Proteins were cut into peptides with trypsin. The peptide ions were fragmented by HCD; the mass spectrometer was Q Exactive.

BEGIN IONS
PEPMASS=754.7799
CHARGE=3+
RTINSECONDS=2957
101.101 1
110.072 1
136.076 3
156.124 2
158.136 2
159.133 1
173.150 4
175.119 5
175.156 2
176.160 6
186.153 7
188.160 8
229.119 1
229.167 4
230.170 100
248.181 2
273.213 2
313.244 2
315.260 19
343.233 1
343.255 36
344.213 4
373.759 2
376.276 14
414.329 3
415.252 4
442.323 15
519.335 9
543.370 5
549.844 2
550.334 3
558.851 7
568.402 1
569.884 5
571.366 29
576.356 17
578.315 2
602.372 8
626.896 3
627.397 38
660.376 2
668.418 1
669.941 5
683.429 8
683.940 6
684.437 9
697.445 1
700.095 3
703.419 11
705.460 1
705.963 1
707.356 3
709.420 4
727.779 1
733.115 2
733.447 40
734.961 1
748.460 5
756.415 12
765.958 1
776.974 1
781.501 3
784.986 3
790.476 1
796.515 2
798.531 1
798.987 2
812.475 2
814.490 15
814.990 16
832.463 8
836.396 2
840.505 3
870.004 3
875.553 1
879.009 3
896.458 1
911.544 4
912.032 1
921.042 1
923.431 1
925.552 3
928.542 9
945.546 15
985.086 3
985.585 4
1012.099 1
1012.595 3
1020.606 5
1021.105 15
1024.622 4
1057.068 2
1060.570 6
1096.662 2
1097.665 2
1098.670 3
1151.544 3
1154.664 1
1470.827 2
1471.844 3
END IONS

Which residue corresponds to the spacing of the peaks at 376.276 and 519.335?
A residue mass of 143.058, that of glutamate (E) with methylation, matches the observed gap of 143.059.

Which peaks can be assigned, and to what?
230.170 [whole tag]; 315.260 [a1]; 343.255 [b1]; 376.276 [y1]; 414.329 [a2]; 442.323 [b2]; 519.335 [y2]; 543.370 [a3]; 568.402 [PLK(tmt) internal]; 569.884 [b6++]; 571.366 [b3]; 602.372 [y3-CH4SO]; 627.397 [b7++]; 668.418 [b4]; 683.429 [PLK(tmt)D internal]; 683.940 [b8++]; 684.437 [b8++ isotope]; 697.445 [EPLK(tmt) internal]; 703.419 [y4-CH4SO]; 733.447 [prec-CH4SO+++]; 748.460 [b9++]; 781.501 [b5]; 790.476 [b10-NH3++]; 796.515 [PLK(tmt)DI internal]; 798.987 [b10++]; 832.463 [y5-CH4SO]; 896.458 [y5]; 925.552 [PLK(tmt)DIE internal]; 945.546 [y6-CH4SO]; 1060.570 [y7-CH4SO]

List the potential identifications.
(tmt)-IVEPLK(tmt)DIETM(ox)E(me)K(tmt) 90%

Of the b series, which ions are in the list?
b1, b2, b3, b4, b5, b6, b7, b8, b9 and b10.